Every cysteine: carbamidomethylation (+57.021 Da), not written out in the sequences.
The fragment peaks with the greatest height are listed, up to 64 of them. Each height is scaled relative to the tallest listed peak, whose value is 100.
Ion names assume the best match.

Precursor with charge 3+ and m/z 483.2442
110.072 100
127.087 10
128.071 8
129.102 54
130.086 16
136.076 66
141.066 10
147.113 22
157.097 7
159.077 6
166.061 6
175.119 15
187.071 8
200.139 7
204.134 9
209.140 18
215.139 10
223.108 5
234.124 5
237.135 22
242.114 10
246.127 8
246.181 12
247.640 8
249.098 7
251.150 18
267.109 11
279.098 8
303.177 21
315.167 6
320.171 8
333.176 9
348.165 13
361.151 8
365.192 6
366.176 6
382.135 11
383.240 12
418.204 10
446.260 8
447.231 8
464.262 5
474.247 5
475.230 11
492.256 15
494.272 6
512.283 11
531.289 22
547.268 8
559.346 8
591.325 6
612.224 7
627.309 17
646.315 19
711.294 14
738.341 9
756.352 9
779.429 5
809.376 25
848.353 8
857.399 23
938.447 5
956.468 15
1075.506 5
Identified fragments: 110.072 (imm H), 128.071 (b1), 129.102 (y1-18), 130.086 (y1-17), 147.113 (y1), 242.114 (b2), 246.181 (y2), 247.640 (y4-18(2+)), 348.165 (int(EHV-18)), 365.192 (int(NLH)), 366.176 (int(EHV)), 382.135 (int(DEH)), 383.240 (y3), 464.262 (a4), 474.247 (b4-18), 475.230 (b4-17), 492.256 (b4), 494.272 (y4-18), 512.283 (y4), 547.268 (y9(2+)), 591.325 (b5), 627.309 (y5), 738.341 (y6-18), 756.352 (y6), 857.399 (y7), 956.468 (y8)
Peptide matches:
1. [+27.9949]-VNLHVTEDEHVK, probability 85%
Modified residues: formylation on the N-terminus
Monoisotopic mass: 1446.7103 Da
Bond coverage: 11 of 11
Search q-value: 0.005
Precursor neutral mass: 1446.711 Da
Order not shown by the fragments: none

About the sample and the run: Species in the dataset: Spodoptera frugiperda and Trichoplusia ni. Recorded for this sample: strain: Sf21; material: cells; extract: tryptic peptides, high pH reversed-phase prefractionated; method: MaxQuant Andromeda peak list, HCD FTMS. Proteins were cut into peptides with trypsin. Note that fragments of known charge are reported as if singly charged.